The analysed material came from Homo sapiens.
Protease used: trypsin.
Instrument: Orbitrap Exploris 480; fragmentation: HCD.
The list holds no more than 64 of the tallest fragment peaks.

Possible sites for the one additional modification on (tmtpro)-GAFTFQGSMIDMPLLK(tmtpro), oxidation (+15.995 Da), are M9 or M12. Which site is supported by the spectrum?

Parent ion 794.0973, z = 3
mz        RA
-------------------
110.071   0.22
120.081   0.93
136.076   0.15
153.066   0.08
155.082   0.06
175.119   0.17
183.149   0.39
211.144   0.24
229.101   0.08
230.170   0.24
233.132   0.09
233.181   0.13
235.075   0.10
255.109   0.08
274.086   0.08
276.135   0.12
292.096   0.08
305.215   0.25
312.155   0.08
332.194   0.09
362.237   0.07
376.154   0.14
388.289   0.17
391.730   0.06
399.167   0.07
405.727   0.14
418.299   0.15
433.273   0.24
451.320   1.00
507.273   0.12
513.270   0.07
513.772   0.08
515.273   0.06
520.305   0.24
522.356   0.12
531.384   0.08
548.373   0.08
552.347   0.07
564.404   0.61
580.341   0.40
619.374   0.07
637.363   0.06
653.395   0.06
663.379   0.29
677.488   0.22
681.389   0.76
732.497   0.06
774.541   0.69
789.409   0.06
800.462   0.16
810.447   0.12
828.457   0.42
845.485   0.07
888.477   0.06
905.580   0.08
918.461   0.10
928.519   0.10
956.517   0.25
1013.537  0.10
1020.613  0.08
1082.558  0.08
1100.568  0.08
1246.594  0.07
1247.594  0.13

The site is M9, that is, (tmtpro)-GAFTFQGSM(ox)IDMPLLK(tmtpro). Take y5 at 905.580 and y6 at 1020.613: this evidence fits M9 and not M12.

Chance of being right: 0.99
Fragment annotation:
- 451.320: y1
- 564.404: y2
- 677.488: y3
- 774.541: y4
- 905.580: y5
- 1020.613: y6
- 362.237: b1
- 433.273: b2
- 580.341: b3
- 681.389: b4
- 828.457: b5
- 956.517: b6
- 1013.537: b7
- 1100.568: b8
- 663.379: b4-H2O
- 810.447: b5-H2O
- 1082.558: b8-H2O
- 552.347: a3
- 653.395: a4
- 800.462: a5
- 928.519: a6
- 183.149: internal PL-CO
- 211.144: internal PL
- 229.101: internal MP
- 235.075: internal SM(ox)
- 274.086: internal GSM(ox)-H2O
- 276.135: internal FQ
- 292.096: internal GSM(ox)
- 376.154: internal M(ox)ID
- 120.081: imm F
- 305.215: tag ion